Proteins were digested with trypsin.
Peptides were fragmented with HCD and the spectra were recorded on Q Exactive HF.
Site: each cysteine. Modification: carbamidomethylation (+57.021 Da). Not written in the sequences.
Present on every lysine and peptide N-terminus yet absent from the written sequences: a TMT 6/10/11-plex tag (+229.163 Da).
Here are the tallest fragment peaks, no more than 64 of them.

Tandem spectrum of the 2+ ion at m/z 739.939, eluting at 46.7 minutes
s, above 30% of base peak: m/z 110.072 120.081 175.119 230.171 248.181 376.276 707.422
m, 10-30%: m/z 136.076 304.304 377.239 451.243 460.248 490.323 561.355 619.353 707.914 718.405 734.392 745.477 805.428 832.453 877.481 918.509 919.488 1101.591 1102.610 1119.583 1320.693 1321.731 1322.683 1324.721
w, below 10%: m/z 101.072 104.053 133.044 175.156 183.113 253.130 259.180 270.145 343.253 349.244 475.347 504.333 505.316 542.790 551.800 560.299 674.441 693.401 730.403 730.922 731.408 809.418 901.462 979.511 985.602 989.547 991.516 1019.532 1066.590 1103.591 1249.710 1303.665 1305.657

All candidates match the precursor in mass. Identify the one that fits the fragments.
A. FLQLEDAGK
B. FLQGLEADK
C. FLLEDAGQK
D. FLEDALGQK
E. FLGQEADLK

Choose D, FLEDALGQK. Matched ions (b and y): 8 for A, 6 for B, 9 for C, 12 for D and 6 for E.

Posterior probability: 0.99
Peak identities:
376.28	y1+
504.33	y2+
561.36	y3+
674.44	y4+
745.48	y5+
989.55	y7+
377.24	b1+
490.32	b2+
734.39	b4+
805.43	b5+
918.51	b6+
1103.59	b8+
349.24	a1+
730.92	prec-H2O++
101.07	immonium Q
120.08	immonium F
230.17	intact tag